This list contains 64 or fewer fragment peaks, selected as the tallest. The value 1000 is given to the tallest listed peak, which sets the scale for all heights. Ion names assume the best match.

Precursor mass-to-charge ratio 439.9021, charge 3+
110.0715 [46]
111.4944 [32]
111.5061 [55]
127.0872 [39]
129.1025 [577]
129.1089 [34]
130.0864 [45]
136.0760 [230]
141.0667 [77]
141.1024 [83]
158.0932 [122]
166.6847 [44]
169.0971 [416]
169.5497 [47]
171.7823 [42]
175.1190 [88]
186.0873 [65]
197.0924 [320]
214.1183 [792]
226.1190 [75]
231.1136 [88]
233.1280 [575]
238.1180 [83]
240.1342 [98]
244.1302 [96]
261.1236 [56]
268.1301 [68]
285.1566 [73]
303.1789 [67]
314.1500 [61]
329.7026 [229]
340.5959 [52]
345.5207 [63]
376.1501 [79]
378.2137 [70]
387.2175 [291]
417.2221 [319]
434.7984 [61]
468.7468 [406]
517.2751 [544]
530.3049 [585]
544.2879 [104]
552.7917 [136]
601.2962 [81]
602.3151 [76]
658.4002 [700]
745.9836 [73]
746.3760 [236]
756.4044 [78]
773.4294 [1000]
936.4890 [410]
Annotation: 175.12: y1 | 303.18: y2 | 417.22: y3 | 530.30: y4 | 658.40: y5 | 329.70: y5²⁺ | 773.43: y6 | 387.22: y6²⁺ | 936.49: y7 | 468.75: y7²⁺ | 517.28: y8²⁺ | 552.79: y9²⁺ | 214.12: b2 | 285.16: b3 | 158.09: y1-NH3 | 756.40: y6-NH3 | 544.29: y9-NH3²⁺ | 601.30: y10-NH3²⁺ | 197.09: b2-NH3 | 268.13: b3-NH3 | 141.10: int AP-CO | 169.10: int AP | 186.09: int NA | 233.13: int PY-CO | 244.13: int N(deam)K | 261.12: int PY | 376.15: int PYN(deam) | 136.08: Imm-Y
Proposed peptide: VNAPYN(deam)KINQR
Probability correct: 0.99
Modifications: deamidation on N6; Molecular formula: C57H92N18O18; Monoisotopic mass: 1316.6837 Da; From protein: Programmed cell death 1 ligand 1 (CD274, Q9NZQ7); Position in protein: 130-140; Taxon: Homo sapiens; Precursor neutral mass: 1316.684 Da; Residues whose order the peaks leave open: V1-N2

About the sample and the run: Derived from Homo sapiens. Peptides were generated by digestion with trypsin. Peptide fragmentation: HCD.